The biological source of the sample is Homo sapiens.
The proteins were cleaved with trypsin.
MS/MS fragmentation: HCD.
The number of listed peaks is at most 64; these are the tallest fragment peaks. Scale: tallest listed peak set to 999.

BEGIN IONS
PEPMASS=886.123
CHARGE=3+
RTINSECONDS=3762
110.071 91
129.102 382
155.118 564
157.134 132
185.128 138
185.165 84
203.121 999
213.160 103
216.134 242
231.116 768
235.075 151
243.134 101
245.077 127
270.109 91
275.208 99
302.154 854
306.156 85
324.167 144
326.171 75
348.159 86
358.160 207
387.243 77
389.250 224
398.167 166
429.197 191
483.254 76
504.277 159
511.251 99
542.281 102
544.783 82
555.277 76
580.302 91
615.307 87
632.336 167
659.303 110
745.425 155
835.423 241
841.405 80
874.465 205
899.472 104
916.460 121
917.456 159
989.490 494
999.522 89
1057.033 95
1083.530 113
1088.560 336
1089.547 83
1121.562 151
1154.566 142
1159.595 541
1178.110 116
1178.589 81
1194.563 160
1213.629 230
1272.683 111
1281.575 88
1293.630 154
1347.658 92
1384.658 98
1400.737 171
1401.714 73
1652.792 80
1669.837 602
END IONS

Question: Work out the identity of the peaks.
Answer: 129.10 (y1-H2O), 157.13 (AL-CO internal), 185.13 (AL internal), 203.12 (a2), 216.13 (SK internal), 231.12 (b2), 243.13 (LE internal), 245.08 (ED internal), 270.11 (PGD internal), 275.21 (y2), 302.15 (b3), 358.16 (LED internal), 389.25 (y3), 398.17 (PGDGA internal), 429.20 (ALED internal), 504.28 (y4), 511.25 (PGDGAI internal), 544.78 (y9++), 580.30 (y10++), 615.31 (y5-NH3), 632.34 (y5), 659.30 (b6), 745.43 (y6), 835.42 (y16++), 841.41 (b8-H2O), 874.47 (y7), 899.47 (y17++), 989.49 (y8), 999.52 (y19++), 1057.03 (y20++), 1088.56 (y9), 1121.56 (y21++), 1159.60 (y10), 1178.11 (y22++), 1213.63 (y23++), 1272.68 (y11), 1400.74 (y13), 1669.84 (y16)

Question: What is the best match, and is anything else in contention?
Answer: VMALEDLSKPGDGAIAVDELQDNKK - firm

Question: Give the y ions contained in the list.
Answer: y2, y3, y4, y5, y6, y7, y8, y9, y10, y11, y13, y16, y17, y19, y20, y21, y22 and y23.

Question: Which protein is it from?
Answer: Sodium/potassium/calcium exchanger 1 (SLC24A1, O60721), residues 622 to 646.

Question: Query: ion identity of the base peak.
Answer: Assignment for m/z 203.121: a2, i.e. the first 2 residues (VM), charge 1+, minus CO.

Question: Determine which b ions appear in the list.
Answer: b2, b3 and b6.